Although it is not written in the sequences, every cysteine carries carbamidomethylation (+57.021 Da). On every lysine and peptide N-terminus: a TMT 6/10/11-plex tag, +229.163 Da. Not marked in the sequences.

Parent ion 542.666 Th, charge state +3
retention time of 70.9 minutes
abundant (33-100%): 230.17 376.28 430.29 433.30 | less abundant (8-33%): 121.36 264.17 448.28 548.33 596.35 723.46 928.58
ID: SLPPVLELDGK
Confidence: 99%
Could also be: nothing close
Modifications: only the fixed ones | Chemical formula: C69[13C]8H130N14[15N]2O21 | Monoisotopic mass: 1624.9806 Da | Share of listed intensity explained: 78% | Bonds covered: 5 of 10 | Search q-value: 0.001 | Species: Danio rerio | Residues the ladder does not order: S1-L2, P3-V5, L6-L8
Ions assigned: 230.17 -> intact tag | 430.29 -> b2 | 376.28 -> y1 | 433.30 -> y2 | 723.46 -> b5 | 548.33 -> y3

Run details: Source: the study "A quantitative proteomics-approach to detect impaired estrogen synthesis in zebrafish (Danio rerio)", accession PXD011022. Derived from Danio rerio. enzyme=trypsin. What were the spectra measured on? Q Exactive.